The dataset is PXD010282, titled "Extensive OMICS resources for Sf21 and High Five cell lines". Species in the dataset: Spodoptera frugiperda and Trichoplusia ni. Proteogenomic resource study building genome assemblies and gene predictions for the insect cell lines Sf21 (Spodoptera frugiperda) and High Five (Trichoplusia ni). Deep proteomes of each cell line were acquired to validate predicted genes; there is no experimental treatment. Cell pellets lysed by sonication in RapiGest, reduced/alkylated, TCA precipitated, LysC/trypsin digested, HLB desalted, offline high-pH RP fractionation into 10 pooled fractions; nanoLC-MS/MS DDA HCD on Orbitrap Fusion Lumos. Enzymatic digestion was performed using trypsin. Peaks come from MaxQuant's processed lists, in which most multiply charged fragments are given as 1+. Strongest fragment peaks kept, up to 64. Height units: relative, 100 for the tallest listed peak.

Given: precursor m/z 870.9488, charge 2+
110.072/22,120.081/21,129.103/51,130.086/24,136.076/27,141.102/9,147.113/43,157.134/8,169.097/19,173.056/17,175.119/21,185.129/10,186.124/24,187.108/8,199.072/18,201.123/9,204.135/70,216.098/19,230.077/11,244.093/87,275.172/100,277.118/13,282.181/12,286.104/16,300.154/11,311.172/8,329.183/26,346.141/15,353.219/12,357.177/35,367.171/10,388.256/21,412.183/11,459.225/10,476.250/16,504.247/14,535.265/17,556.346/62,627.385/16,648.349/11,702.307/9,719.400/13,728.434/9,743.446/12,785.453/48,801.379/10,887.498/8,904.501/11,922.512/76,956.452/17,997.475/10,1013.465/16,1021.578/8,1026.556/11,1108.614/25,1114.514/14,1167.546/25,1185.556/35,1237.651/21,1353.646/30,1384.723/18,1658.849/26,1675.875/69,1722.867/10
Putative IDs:
  N[+0.9840]GALFESVHGTAPAIAGK (confidence 99%)
PTMs: deamidation on N1 | Chemical formula: C77H121N21O25 | Error: -0.7 ppm
Interpreted peaks: 275.17 y3, 244.09 b3, 922.51 y10, 204.14 y2, 556.35 y6, 129.10 y1-H2O, 785.45 y9, 147.11 y1, 357.18 b4, 1185.56 b12, 1353.65 b14, 329.18 a4, 1167.55 b12-H2O, 1108.61 y12, 130.09 y1-NH3, 186.12 y2-H2O, 110.07 imm H, 388.26 y4, 120.08 imm F, 1237.65 y13, 216.10 a3, 169.10 internal AP, 1384.72 y14, 173.06 b2, 956.45 b9, 476.25 a5, 1013.47 b10, 627.39 y7, 504.25 b5, 1114.51 b11, 277.12 internal FE, 282.18 internal PAI, 353.22 internal APAI, 904.50 y10-H2O, 185.13 internal AL, 367.17 internal HGTA, 801.38 b8-H2O, 728.43 y8, 702.31 b7-H2O, 141.10 internal AP-CO, 1021.58 y11, 187.11 y2-NH3, 157.13 internal AL-CO